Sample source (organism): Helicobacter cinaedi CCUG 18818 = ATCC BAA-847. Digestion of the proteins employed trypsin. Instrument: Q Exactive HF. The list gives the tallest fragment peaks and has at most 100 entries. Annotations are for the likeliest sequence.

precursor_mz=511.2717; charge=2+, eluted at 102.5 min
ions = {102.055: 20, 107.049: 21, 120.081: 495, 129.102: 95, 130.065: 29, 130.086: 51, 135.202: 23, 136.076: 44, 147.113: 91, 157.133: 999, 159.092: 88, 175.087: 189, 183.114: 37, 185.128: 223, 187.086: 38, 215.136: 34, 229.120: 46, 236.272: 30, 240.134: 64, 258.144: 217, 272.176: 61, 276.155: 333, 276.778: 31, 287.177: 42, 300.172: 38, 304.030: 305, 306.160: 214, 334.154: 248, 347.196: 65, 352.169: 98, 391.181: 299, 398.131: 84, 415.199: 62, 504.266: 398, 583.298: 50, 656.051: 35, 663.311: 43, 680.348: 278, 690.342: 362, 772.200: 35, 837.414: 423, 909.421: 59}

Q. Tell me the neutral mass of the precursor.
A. 1020.529 Da; that is (m/z − 1.00728) times 2.

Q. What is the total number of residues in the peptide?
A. 8 residues.

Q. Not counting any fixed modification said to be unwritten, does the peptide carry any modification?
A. No modification to report.

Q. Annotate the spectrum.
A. y1 = 147.113; y2 = 276.155; y3 = 391.181; y4 = 504.266; y5 = 690.342; y6 = 837.414; b2 = 185.128; y1-18 = 129.102; y1-17 = 130.086; y2-18 = 258.144; a2 = 157.133; int. LD = 229.120; int. WL-28 = 272.176; int. WL = 300.172; int. FW-28 = 306.160; int. FW = 334.154; int. WLD = 415.199; imm. E = 102.055; imm. F = 120.081; imm. W = 159.092

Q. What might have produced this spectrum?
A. AIFWLDEK
Estimated probability: 99%

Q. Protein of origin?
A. Isocitrate dehydrogenase [NADP] (HCBAA847_2314, A0AAI8MQD2), residues 478 to 485 (shared; other genes: 1).

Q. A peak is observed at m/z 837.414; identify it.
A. The peak at m/z 837.414 belongs to y6, i.e. the last 6 residues (FWLDEK), charge 1+.